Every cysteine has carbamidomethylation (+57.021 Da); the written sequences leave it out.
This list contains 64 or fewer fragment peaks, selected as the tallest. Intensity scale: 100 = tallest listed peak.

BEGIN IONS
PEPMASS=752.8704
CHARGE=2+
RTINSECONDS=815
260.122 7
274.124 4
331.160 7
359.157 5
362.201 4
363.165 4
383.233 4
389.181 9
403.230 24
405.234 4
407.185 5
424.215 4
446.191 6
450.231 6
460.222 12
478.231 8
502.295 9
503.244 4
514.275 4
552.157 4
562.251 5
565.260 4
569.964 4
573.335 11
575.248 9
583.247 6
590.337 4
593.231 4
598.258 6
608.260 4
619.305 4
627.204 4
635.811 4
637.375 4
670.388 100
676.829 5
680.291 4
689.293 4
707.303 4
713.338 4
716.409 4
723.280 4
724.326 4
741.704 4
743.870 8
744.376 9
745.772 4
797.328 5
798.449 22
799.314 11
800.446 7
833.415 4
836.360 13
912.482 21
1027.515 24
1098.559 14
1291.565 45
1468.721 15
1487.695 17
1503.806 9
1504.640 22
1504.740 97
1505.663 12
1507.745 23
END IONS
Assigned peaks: 403.23 y3 +DIR, 502.30 y4 +V, 573.34 y5 +A, 670.39 y6 +P, 798.45 y7 +Q, 912.48 y8 +N, 1027.52 y9 +D, 1098.56 y10 +A, 635.81 y12^2+ +TA, 407.19 b4, 478.23 b5 +A, 707.30 b7 +DN, 389.18 b4-H2O, 460.22 b5-H2O, 575.25 b6-H2O, 689.29 b7-H2O, 450.23 a5, 743.87 parent-H2O^2+, 1504.74 parent, 260.12 int. STA, 331.16 int. STAA, 359.16 int. TAAD, 744.38 parent-H2O^2+ isotope
Best match: FSTAADNQPAVDIR
Confidence: almost certain
Alternative assignments: none close
Modified residues: none | Precursor mass error: -3.7 ppm | Organism: Akkermansia muciniphila | Termini: one end was not made by the enzyme | Residues whose order the peaks leave open: F1-S2, T3-A4, D12-R14

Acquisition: The biological source of the sample is Akkermansia muciniphila ATCC BAA-835. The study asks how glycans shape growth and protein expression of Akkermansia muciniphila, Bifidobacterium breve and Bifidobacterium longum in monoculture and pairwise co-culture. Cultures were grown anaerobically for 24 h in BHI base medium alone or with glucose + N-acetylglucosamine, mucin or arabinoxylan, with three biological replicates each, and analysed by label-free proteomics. Experimental condition: strain: ATCC BAA-835; treatment: monoculture; medium: BHI base medium; material: cell pellet; time: 24 h. Proteins were subjected to digestion with trypsin. These spectra were measured on timsTOF Pro.